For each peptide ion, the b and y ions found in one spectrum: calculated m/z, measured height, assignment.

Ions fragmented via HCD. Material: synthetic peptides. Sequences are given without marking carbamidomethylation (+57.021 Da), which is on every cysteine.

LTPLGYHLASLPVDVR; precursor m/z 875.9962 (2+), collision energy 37
175.119 14 y1
215.139 3 b2
274.187 100 y2
312.192 1 b3
389.214 3 y3
448.255 2 b8^2
553.819 5 y10^2
585.336 16 y5
645.361 1 b6
663.862 2 y12^2
698.420 6 y6
768.930 8 y14^2
782.420 3 b7
785.452 14 y7
819.454 1 y15^2
856.489 40 y8
895.504 2 b8
966.541 2 b9
969.573 28 y9
1106.632 20 y10
1166.657 1 b11
1269.695 4 y11
1326.716 8 y12
1439.801 2 y13
1536.853 5 y14

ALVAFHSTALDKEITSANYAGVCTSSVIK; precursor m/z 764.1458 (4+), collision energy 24
147.113 9 y1
185.128 13 b2
260.197 7 y2
284.197 4 b3
355.234 2 b4
397.707 20 y7^2
446.297 7 y4
447.242 9 y8^2
475.752 6 y9^2
511.271 11 y10^2
533.329 9 y5
592.803 4 y11^2
623.995 6 b18^3
634.377 26 y6
639.361 4 b6
678.349 19 b19^3
692.367 4 b13^2
702.029 4 b20^3
721.036 4 b21^3
748.909 13 b14^2
794.408 87 y7
799.433 6 b15^2
827.441 4 b8
842.949 4 b16^2
878.467 19 b17^2
893.476 13 y8
898.478 7 b9
935.489 91 b18^2
950.498 100 y9
1011.562 7 b10
1017.021 22 b19^2
1021.535 31 y10
1052.539 9 b20^2
1081.050 37 b21^2
1126.589 7 b11
1130.584 4 b22^2
1184.598 2 y11

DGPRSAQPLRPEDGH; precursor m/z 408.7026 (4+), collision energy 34
156.077 74 y1
173.056 9 b2
213.098 38 y2
277.614 2 y5^2
292.643 6 b6^2
307.491 12 y8^3
328.125 9 y3
355.664 6 y6^2
356.672 1 b7^2
412.206 17 y7^2
426.210 4 b4
457.168 2 y4
460.733 100 y8^2
461.741 10 b9^2
487.252 12 y13^3
506.259 4 y14^3
513.242 7 b5
554.221 17 y5
584.279 30 b6
652.839 9 b12^2
681.847 2 y12^2
710.322 5 y6
712.337 4 b7
823.406 7 y7
920.458 2 y8

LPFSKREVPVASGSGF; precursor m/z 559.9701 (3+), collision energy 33
166.086 100 y1
211.144 11 b2
223.108 50 y2
310.140 3 y3
358.213 3 b3
429.745 1 b7^2
445.245 1 b4
479.279 7 b8^2
527.806 7 b9^2
577.340 13 b10^2
612.859 15 b11^2
656.375 18 b12^2
684.885 9 b13^2
721.352 1 y8
728.401 5 b14^2
756.912 7 b15^2
957.552 7 b8
1153.673 3 b10
1224.710 2 b11

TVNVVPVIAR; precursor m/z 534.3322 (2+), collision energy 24
175.119 2 y1
201.123 36 b2
246.156 1 y2
278.184 1 y5^2
315.166 25 b3
327.719 2 y6^2
414.235 32 b4
434.274 7 y8^2
483.808 2 y9^2
513.303 12 b5
555.361 100 y5
654.430 53 y6
753.498 18 y7
867.541 87 y8

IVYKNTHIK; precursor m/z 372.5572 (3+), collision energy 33
147.113 100 y1
199.132 4 y3^2
213.160 9 b2
260.197 32 y2
370.724 23 y6^2
397.256 30 y3
452.256 30 y7^2
485.279 6 b8^2
498.303 24 y4
501.790 6 y8^2
612.346 95 y5
740.441 67 y6
903.505 25 y7